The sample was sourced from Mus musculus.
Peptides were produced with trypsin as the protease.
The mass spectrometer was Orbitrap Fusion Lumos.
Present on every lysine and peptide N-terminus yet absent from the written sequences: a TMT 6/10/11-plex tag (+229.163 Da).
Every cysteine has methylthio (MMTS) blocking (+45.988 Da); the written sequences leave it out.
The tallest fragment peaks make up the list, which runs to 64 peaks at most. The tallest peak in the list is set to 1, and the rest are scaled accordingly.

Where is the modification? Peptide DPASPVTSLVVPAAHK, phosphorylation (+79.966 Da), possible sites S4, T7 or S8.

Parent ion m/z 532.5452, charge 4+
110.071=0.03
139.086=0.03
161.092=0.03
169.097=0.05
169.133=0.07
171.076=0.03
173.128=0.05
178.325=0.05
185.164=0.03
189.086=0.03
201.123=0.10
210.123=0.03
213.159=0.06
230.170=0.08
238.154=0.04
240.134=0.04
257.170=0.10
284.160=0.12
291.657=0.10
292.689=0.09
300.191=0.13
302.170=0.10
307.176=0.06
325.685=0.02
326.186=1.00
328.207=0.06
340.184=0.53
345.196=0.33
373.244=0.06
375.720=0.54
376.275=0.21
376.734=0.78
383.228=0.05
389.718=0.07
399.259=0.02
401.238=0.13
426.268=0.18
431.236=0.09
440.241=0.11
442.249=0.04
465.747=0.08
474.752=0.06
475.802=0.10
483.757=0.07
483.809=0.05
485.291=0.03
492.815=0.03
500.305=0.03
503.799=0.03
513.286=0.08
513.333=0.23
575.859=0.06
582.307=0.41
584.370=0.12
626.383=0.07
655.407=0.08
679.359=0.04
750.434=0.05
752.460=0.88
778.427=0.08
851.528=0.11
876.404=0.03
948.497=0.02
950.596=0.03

y_10²⁺ at 626.383 and b_6 at 876.404 can be matched with the modification on S4, but not with it on T7. There is a fit between y_9²⁺ at 575.859, y_10²⁺ at 626.383 and b_6 at 876.404 and S4, and none between y_9²⁺ at 575.859, y_10²⁺ at 626.383 and b_6 at 876.404 and S8. Localized to S4: DPAS(ph)PVTSLVVPAAHK.

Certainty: 0.99
Ion assignments:
376.28  y_1
513.33  y_2
257.17  y_2²⁺
584.37  y_3
292.69  y_3²⁺
655.41  y_4
328.21  y_4²⁺
752.46  y_5
376.73  y_5²⁺
851.53  y_6
426.27  y_6²⁺
950.60  y_7
475.80  y_7²⁺
575.86  y_9²⁺
626.38  y_10²⁺
345.20  b_1
442.25  b_2
513.29  b_3
876.40  b_6
582.31  b_4-H3PO4
679.36  b_5-H3PO4
778.43  b_6-H3PO4
485.29  a_3
161.09  int TS-CO
169.10  int PA
171.08  int TS-H2O
173.13  int VT-CO
185.16  int LV-CO
189.09  int TS
201.12  int VT
213.16  int LV
240.13  int PAA
284.16  int TSL-H2O
300.19  int SLV
302.17  int TSL
399.26  int SLVV
401.24  int VTSL
110.07  H immonium
230.17  tag ion